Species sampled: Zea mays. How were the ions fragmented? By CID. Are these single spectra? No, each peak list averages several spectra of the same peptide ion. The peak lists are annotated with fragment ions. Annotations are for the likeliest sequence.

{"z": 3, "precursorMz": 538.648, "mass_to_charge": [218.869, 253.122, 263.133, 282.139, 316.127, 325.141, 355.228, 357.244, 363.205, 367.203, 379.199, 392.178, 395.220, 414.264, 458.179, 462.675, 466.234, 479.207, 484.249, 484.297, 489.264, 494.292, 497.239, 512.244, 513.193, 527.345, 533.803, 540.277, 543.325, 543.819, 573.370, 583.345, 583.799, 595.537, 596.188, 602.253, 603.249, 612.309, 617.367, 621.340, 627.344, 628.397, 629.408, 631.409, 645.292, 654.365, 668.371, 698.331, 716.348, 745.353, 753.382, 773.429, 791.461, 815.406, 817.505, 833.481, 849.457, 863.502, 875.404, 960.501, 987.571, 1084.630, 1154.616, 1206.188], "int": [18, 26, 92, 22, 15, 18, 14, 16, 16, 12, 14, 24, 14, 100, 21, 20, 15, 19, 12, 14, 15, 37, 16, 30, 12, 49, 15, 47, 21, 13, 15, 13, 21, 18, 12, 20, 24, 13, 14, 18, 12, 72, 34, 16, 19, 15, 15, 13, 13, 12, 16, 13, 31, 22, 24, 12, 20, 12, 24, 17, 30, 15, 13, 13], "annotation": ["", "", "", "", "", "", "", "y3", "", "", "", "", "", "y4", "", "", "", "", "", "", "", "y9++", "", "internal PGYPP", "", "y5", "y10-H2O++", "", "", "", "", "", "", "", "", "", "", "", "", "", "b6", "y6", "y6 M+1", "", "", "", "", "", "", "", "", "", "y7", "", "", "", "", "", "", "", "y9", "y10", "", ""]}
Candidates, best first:
- IVPGYPPVYTIGPLK (confidence 0.99)
Formula: C80H124N16O19; Intensity explained: 31%